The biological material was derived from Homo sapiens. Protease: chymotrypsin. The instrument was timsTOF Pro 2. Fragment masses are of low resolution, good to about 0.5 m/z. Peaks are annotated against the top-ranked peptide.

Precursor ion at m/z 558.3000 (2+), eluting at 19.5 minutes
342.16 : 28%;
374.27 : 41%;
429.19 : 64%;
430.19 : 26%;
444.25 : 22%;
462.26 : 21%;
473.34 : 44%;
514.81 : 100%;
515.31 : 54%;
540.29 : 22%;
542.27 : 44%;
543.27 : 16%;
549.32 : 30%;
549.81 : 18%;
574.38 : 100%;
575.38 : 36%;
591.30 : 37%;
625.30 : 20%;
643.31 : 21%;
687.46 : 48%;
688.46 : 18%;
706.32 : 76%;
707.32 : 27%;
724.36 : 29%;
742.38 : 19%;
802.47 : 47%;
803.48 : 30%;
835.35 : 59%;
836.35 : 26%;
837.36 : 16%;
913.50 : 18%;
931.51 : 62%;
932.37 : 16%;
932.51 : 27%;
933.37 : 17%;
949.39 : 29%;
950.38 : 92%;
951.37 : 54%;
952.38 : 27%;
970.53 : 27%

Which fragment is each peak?
374.27	y3 +KVQ
473.34	y4 +V
574.38	y5 +T
687.46	y6 +L
802.47	y7 +D
931.51	y8 +E
514.81	y9++ +P
429.19	b4
542.27	b5 +L
643.31	b6 +T
742.38	b7 +V
913.50	y8-H2O
625.30	b6-H2O
724.36	b7-H2O
549.32	p-H2O++
543.27	b5 M+1
575.38	y5 M+1
688.46	y6 M+1
803.48	y7 M+1
932.37	y8 M+1

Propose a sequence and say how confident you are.
SPEDLTVKVQ (high)

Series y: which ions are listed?
y3, y4, y5, y6, y7, y8 and y9.

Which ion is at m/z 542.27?
You are looking at b5 at m/z 542.27, which corresponds to the first 5 residues (SPEDL), charge 1+.